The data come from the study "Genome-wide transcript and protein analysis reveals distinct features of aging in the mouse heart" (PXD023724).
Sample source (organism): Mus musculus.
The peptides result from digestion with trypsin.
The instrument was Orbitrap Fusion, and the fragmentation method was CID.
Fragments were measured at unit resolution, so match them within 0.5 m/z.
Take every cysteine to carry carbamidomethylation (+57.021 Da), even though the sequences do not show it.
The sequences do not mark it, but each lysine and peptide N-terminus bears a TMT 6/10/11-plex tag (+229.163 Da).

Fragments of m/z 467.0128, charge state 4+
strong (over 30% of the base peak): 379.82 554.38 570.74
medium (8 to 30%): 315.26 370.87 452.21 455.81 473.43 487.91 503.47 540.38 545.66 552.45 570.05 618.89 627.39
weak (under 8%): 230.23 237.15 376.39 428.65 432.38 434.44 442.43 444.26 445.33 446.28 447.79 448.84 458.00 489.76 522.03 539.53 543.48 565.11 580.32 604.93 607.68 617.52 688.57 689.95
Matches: {"TRFQESEERPK": 0.99}
Modified residues: only the fixed ones | Calculated monoisotopic mass: 1864.0209 Da | Precursor error: +0.7 ppm | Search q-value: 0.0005 | Protein match: Heat shock 70 kDa protein 4 (Hspa4, Q61316) | Location: 688-698 | Taxon: Mus musculus | Measured neutral mass: 1864.022 Da | Order taken from the database: T1-R2, F3-Q4
Fragment assignments: 376.39 = y1 +K; 473.43 = y2 +P; 315.26 = y3++ +R; 379.82 = y4++ +E; 444.26 = y5++ +E; 487.91 = y6++ +S; 552.45 = y7++ +E; 689.95 = y9++ +FQ; 489.76 = b6++; 554.38 = b7++ +E; 618.89 = b8++ +E